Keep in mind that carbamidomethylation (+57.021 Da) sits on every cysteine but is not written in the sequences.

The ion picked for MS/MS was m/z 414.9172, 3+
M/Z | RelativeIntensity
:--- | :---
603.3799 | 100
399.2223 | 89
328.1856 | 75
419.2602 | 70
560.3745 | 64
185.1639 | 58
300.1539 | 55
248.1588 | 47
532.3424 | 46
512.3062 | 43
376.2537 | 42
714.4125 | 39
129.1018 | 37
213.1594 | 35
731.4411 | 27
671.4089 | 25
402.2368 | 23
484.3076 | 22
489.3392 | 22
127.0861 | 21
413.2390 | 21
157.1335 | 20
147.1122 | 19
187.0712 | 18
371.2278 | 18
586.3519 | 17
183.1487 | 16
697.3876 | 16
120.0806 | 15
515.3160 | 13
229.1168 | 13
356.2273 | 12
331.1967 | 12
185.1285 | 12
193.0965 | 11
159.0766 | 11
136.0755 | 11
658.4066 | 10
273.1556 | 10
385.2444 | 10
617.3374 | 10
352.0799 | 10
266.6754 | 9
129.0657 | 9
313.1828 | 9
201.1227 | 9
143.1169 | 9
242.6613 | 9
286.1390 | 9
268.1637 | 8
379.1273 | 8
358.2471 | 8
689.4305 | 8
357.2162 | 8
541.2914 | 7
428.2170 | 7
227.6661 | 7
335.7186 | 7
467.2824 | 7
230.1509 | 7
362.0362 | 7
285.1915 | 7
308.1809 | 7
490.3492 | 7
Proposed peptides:
1. VLDALQAIK(carb)TK, probability 0.90
Chemical formula: C55H99N15O17
Error: -3.7 ppm
Intensity explained: 70%
Cleavages seen: 9 of 10
Organism: Homo sapiens
Precursor neutral mass: 1241.730 Da
Fragment ions: 147.1122 y1, 248.1588 y2, 419.2602 y3, 532.3424 y4, 266.6754 y4²⁺, 603.3799 y5, 731.4411 y6, 213.1594 b2, 328.1856 b3, 399.2223 b4, 512.3062 b5, 129.1018 y1-H2O, 230.1509 y2-H2O, 402.2368 y3-NH3, 515.3160 y4-NH3, 586.3519 y5-NH3, 714.4125 y6-NH3, 357.2162 y6-H2O²⁺, 185.1639 a2, 371.2278 a4, 484.3076 a5, 157.1335 int(AL-CO), 159.0766 int(DA-CO), 185.1285 int(AL), 187.0712 int(DA), 201.1227 int(LD-CO), 229.1168 int(LD), 273.1556 int(K(carb)T), 285.1915 int(IK(carb)), 300.1539 int(LDA), 356.2273 int(AIK(carb)), 413.2390 int(LDAL)

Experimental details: The analysed material came from Homo sapiens. Conditions of this sample: material: colon biopsy tissue; clinical group: severe ulcerative colitis; treatment: none (no infliximab history). Proteins were proteolysed with trypsin. Spectra from Orbitrap Exploris 480, fragmentation method HCD.